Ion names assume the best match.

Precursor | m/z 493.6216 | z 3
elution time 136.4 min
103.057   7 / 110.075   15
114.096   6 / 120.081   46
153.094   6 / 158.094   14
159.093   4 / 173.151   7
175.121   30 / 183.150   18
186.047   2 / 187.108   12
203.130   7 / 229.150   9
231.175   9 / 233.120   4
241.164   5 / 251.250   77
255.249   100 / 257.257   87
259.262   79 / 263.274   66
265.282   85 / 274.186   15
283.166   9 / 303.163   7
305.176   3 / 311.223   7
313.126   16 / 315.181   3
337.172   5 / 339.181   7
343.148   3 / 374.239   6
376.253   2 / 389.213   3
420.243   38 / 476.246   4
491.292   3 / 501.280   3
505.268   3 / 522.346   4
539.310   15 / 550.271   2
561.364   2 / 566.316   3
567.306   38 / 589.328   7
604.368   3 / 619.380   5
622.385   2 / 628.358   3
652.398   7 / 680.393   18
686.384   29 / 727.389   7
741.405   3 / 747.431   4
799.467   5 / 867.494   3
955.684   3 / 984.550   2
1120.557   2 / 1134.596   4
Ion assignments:
* 120.081 = imm(F)
* 567.306 = b2
* 420.243 = b1
* 175.121 = y1
* 686.384 = y6
* 680.393 = b3
* 539.310 = a2
* 274.186 = y2
* 158.094 = y1-NH3
* 589.328 = y5
* 652.398 = a3
* 799.467 = y7
* 476.246 = y4
* 389.213 = y3
Proposed peptide: (tmtpro)-DFILPISDVR
Certainty: very strong
Calculated mass: 1477.8465 Da
Matched intensity: 27%
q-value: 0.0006
Protein match: Monofunctional C1-tetrahydrofolate synthase, mitochondrial (Mthfd1l, G3GU10)
Protein positions: 923-932
Taxon: Cricetulus griseus

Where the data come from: In terms of species, the sample is from Cricetulus griseus. Conditions of this sample: run type: fraction series; strain: CHO-K1 GS; material: cells; extract: tryptic peptides, high pH reversed-phase fraction; fraction: fraction 3. Protein digestion was performed with trypsin. The mass spectrometer used for acquisition was timsTOF Pro.